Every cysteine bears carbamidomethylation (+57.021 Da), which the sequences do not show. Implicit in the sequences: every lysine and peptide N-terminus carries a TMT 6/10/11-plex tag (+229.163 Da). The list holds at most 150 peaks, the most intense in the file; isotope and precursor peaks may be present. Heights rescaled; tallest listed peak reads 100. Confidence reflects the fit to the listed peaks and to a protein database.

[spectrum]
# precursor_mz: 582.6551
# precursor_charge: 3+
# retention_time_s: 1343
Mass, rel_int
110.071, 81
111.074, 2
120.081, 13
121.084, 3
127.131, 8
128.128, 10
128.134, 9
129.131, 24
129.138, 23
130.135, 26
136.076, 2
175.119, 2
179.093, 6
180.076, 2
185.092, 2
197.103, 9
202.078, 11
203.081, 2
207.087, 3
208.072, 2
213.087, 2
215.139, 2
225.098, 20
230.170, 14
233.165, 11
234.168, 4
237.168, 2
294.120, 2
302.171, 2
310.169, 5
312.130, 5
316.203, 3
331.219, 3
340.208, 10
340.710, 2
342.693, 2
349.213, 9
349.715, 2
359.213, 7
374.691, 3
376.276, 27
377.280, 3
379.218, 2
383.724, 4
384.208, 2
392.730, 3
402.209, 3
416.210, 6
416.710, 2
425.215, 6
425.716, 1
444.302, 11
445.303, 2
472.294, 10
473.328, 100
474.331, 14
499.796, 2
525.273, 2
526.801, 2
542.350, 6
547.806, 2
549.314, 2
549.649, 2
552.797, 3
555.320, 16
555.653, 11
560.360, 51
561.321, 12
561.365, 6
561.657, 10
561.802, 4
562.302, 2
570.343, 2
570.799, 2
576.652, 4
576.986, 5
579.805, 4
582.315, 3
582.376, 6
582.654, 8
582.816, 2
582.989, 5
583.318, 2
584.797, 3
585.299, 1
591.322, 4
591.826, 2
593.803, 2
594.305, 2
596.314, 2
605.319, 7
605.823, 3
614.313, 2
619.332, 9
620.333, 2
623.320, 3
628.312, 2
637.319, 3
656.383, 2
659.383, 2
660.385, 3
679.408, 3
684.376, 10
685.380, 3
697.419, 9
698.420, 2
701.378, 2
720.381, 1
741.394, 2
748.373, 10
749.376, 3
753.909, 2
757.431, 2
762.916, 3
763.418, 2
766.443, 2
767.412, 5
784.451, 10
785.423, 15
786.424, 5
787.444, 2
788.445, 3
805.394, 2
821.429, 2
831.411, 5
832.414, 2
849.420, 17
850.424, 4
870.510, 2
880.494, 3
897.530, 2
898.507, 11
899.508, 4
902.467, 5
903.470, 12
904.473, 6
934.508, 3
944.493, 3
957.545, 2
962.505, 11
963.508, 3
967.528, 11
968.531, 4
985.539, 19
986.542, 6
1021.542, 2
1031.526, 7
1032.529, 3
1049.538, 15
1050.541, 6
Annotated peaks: y1 at 376.28, y2 at 473.33, y2(2+) at 237.17, y3 at 560.36, y4 at 697.42, y4(2+) at 349.21, y5 at 784.45, y5(2+) at 392.73, y6 at 897.53, y7(2+) at 499.80, b1 at 359.21, b2 at 472.29, b3 at 619.33, b4 at 748.37, b5 at 849.42, b6 at 962.51, b7 at 1049.54, b8(2+) at 593.80, b9(2+) at 637.32, y3-18 at 542.35, y4-18 at 679.41, y4-18(2+) at 340.21, y5-18 at 766.44, y5-18(2+) at 383.72, b4-64 at 684.38, b5-64 at 785.42, b5-18 at 831.41, b6-64 at 898.51, b6-18 at 944.49, b7-64 at 985.54, b7-18 at 1031.53, b8-18(2+) at 584.80, b9-18(2+) at 628.31, a1 at 331.22, a2 at 444.30, a4 at 720.38, a5 at 821.43, a6 at 934.51, a7 at 1021.54, p-64(3+) at 561.32, p-18(3+) at 576.65, p(3+) at 582.65, internal SP at 185.09, internal SH-28 at 197.10, internal SH-18 at 207.09, internal TL at 215.14, internal SH at 225.10, internal SHS-18 at 294.12, internal TLS at 302.17, internal SHS at 312.13, internal LSHS at 425.22, H immonium at 110.07, cleaved tag at 230.17, tag reporter at 127.13, tag reporter at 128.13, tag reporter at 128.13, tag reporter at 129.13, tag reporter at 129.14, tag reporter at 130.14, H immonium isotope at 111.07, y4-18(2+) isotope at 340.71, y4(2+) isotope at 349.72, y1 isotope at 377.28, a2 isotope at 445.30, y2 isotope at 474.33, y3 isotope at 561.37, p-64(3+) isotope at 561.66, p-18(3+) isotope at 576.99, p(3+) isotope at 582.99, p(3+) 2nd isotope at 583.32, b8-18(2+) isotope at 585.30, b8(2+) isotope at 594.31, b3 isotope at 620.33, b4-64 isotope at 685.38, y4 isotope at 698.42, b4 isotope at 749.38, b5-64 isotope at 786.42, b5-18 isotope at 832.41, b5 isotope at 850.42, b6-64 isotope at 899.51, b6 isotope at 963.51, b7-64 isotope at 986.54, b7-18 isotope at 1032.53, b7 isotope at 1050.54
Candidate sequences:
1) EIM(+15.99)ETLSHSPK, probability 0.99
Intensity explained: 76% | Bond coverage: 10 of 10 | Neutral mass: 1744.943 Da

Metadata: The sample was prepared from Chryseobacterium sp. P567. Proteins were cut into peptides with trypsin. Tandem mass spectra were obtained on Orbitrap Exploris 480 by means of HCD fragmentation.